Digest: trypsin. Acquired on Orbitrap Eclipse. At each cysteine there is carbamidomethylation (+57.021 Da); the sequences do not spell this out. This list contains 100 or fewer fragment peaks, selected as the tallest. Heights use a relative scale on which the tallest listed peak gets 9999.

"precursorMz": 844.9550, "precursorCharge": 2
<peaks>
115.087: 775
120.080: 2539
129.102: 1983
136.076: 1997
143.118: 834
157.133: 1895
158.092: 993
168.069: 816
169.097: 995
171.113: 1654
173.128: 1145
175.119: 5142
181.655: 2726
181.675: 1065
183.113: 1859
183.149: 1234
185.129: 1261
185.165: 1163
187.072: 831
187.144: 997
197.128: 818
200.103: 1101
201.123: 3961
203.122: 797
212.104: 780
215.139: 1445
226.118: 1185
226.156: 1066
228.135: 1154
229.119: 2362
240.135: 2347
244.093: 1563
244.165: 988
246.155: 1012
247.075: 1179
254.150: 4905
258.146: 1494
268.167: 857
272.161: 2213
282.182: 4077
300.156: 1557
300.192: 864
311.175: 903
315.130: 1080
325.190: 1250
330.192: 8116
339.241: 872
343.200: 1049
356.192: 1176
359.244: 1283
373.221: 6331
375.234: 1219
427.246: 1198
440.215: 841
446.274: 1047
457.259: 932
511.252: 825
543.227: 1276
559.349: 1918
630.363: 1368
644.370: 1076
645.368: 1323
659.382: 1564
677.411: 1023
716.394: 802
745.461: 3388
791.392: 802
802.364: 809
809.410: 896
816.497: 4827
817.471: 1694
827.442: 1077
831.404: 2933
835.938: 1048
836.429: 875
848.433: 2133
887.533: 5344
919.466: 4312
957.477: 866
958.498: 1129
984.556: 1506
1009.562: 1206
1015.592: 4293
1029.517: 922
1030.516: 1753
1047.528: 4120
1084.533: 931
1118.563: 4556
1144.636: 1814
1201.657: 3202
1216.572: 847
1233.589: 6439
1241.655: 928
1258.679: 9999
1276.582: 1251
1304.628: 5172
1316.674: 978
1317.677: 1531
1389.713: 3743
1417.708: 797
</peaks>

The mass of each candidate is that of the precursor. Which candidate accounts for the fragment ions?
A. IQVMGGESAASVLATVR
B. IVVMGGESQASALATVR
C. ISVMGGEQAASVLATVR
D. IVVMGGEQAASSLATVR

Chosen: C (ISVMGGEQAASVLATVR). Looking at matched b and y ions, we get 8 for A, 4 for B, 13 for C and 4 for D.

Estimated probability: 0.99
Identified fragments: y1-17 at 158.092, a2 at 173.128, y1 at 175.119, b2-18 at 183.113, b2 at 201.123, int(ASV-18) at 240.135, int(GGE) at 244.093, int(ATV-18) at 254.150, int(ASV) at 258.146, int(ATV) at 272.161, b3-18 at 282.182, b3 at 300.192, int(GEQ) at 315.130, y3 at 375.234, y4 at 446.274, y7 at 745.461, y8 at 816.497, y9 at 887.533, y10 at 1015.592, y11 at 1144.636, y12 at 1201.657, y13-17 at 1241.655, y13 at 1258.679, y14 at 1389.713